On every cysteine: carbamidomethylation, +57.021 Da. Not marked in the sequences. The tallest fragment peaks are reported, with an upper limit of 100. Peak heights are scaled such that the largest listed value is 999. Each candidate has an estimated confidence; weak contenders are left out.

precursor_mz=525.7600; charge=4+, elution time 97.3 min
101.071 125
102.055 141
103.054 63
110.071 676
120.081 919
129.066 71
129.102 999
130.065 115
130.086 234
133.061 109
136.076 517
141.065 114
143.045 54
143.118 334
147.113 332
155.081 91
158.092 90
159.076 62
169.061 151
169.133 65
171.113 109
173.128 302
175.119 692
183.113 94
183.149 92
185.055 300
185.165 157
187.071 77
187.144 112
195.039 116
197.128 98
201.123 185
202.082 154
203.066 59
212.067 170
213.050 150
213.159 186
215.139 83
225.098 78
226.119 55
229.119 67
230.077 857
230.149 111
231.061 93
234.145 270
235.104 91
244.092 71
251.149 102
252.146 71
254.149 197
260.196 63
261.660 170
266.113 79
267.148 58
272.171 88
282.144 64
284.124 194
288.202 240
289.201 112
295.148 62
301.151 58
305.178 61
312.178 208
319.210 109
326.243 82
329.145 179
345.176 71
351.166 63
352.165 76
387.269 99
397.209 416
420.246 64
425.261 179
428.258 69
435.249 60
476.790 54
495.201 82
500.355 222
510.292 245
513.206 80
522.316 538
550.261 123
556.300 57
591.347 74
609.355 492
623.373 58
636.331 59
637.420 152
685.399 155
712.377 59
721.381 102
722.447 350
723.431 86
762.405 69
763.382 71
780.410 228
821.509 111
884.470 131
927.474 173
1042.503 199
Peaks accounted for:
101.071	Imm-Q
102.055	a1
110.071	Imm-H
120.081	Imm-F
158.092	y1-17
159.076	a2
169.061	b2-18
175.119	y1
187.071	b2
261.660	y4(2+)
282.144	b3-18
295.148	y2-17
305.178	y5(2+)
312.178	y2
345.176	int(TKD)
425.261	y3
522.316	y4
636.331	y11(2+)
712.377	y13-18(2+)
721.381	y13(2+)
762.405	y7-18
763.382	y7-17
780.410	y7
927.474	y8
1042.503	y9
Top hit: EGLDDQGLTKDFGNSPLHR picked at isotope +1
P(correct): 0.90
Other candidates: -
Backbone bonds with an ion: 11 of 18 | From protein: Polypyrimidine tract-binding protein 2 (PTBP2, Q9UKA9) | Position in protein: 420-438 | Order not fixed by the main ion series: E1-G2, L3-Q6, G7-L8, T9-K10, G13-N14

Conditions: Biological source: Homo sapiens. Sample details: material: fibroblast cells; treatment: interleukin 1-beta; extract: nuclear protein fraction; method: data-dependent LC-MS/MS, Q Exactive, label-free. Protease: trypsin. Spectra were acquired by HCD fragmentation.